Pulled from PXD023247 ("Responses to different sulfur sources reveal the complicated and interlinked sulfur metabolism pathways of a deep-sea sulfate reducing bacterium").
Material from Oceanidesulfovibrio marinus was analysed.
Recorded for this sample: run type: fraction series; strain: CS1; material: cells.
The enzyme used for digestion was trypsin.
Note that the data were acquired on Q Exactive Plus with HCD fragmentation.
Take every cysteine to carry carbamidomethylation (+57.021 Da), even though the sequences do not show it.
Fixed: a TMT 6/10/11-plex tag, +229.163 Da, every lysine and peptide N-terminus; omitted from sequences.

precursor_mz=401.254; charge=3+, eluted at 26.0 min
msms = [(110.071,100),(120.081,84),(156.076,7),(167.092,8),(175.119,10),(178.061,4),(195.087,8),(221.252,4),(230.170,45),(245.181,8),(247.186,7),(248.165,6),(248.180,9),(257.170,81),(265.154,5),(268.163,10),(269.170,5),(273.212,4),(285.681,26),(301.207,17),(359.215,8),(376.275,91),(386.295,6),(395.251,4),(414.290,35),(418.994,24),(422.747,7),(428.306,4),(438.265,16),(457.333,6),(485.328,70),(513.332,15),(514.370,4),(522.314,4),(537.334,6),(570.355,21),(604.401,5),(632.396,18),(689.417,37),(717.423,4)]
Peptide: ALAFGHK
Confidence: 99%
Modified residues: only the fixed ones; Formula: C51[13C]8H94N12[15N]2O12; Monoisotopic mass: 1200.7385 Da; Protein match: inorganic diphosphatase (DQK91_20870, A0A6M4XCM7); Position in protein: 3-9; Measured neutral mass: 1200.740 Da; Residues the ladder does not order: none
Labelled peaks: H immonium at 110.071; F immonium at 120.081; internal-GH-CO at 167.092; internal-GH at 195.087; tag ion at 230.170; y2++ at 257.170; a1 at 273.212; y3++ at 285.681; b1 at 301.207; y4++ at 359.215; y1 at 376.275; a2 at 386.295; prec-H2O+++ at 395.251; b2 at 414.290; a3 at 457.333; b3 at 485.328; y2 at 513.332; y3 at 570.355; a4 at 604.401; b4 at 632.396; b5 at 689.417; y4 at 717.423